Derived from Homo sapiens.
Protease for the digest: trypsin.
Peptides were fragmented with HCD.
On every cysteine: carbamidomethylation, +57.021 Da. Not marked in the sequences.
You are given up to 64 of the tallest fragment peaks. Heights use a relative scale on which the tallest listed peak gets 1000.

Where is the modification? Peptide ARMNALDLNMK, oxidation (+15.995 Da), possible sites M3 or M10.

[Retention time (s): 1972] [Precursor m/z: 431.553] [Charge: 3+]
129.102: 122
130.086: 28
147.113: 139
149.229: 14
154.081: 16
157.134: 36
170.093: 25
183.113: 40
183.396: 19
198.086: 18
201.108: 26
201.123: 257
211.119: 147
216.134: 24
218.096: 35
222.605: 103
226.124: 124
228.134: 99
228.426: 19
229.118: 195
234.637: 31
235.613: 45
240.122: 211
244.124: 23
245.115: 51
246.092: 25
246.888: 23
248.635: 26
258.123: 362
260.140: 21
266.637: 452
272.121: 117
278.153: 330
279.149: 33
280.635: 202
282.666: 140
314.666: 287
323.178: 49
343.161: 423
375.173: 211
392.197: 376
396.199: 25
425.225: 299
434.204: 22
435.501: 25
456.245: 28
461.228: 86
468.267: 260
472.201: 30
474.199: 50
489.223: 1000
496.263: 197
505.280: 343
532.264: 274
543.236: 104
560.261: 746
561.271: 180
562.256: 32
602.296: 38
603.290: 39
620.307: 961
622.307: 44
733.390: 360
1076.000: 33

ARM(ox)NALDLNMK, with M3 as the site. The ion evidence from b4 at 489.223, b5 at 560.261 and y5 at 620.307 matches a modified M3 and not a modification on M10.

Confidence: firm
Fragment ions: 129.102 = y1-H2O, 130.086 = y1-NH3, 147.113 = y1, 201.123 = int LD-CO, 211.119 = b2-NH3, 218.096 = int NM-CO, 228.134 = int LN, 229.118 = int LD, 245.115 = b4^2, 246.092 = int NM, 272.121 = b5-NH3^2, 278.153 = y2, 280.635 = b5^2, 343.161 = int DLN, 375.173 = y3-NH3, 392.197 = y3, 425.225 = b4-CH4SO, 456.245 = int LDLN, 461.228 = a4, 472.201 = b4-NH3, 474.199 = int DLNM, 489.223 = b4, 496.263 = b5-CH4SO, 505.280 = y4, 532.264 = a5, 543.236 = b5-NH3, 560.261 = b5, 602.296 = y5-H2O, 620.307 = y5, 733.390 = y6